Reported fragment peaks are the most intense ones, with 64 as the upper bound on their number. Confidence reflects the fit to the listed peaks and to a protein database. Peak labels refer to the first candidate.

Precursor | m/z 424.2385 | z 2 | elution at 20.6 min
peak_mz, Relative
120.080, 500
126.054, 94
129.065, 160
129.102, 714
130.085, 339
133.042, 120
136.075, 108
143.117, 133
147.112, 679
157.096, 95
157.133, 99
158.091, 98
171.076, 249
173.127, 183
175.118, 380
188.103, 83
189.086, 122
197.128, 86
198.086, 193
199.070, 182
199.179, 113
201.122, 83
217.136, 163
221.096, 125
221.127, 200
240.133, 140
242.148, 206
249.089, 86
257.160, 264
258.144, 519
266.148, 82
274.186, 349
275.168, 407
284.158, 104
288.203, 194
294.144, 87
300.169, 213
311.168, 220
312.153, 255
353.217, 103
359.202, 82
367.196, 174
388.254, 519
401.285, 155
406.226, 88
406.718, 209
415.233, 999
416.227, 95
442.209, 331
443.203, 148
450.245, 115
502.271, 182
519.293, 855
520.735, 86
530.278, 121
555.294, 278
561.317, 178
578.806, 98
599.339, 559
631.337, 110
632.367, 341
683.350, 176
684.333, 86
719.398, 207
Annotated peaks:
- y1 +K, 147.11
- y2 +Q, 275.17
- y3 +L, 388.25
- y4 +M, 519.29
- y5 +I, 632.37
- y6 +S, 719.40
- y1-H2O, 129.10
- y1-NH3, 130.09
- y2-H2O, 257.16
- y2-NH3, 258.14
- y4-NH3, 502.27
- b2-H2O, 198.09
- b2-NH3, 199.07
- b3-H2O, 311.17
- b3-NH3, 312.15
- b4-H2O, 442.21
- b4-NH3, 443.20
- b5-H2O, 555.29
- b6-H2O, 683.35
- b6-NH3, 684.33
- a2, 188.10
- prec-H2O++, 415.23
- int SI-CO, 173.13
- int SI, 201.12
- int LQ, 242.15
Sequences that fit:
* QSIMLQK - 98%
PTMs: none; Molecular formula: C36H66N10O11S; Monoisotopic mass: 846.4633 Da

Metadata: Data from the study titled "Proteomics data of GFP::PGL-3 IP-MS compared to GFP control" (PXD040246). The biological material was derived from Caenorhabditis elegans. Sample conditions: material: embryos; treatment: heat stress (26 °C); extract: GFP-Trap immunoprecipitation. The peptides result from digestion with trypsin. The mass spectrometer used was Orbitrap Exploris 480, with HCD as the fragmentation method.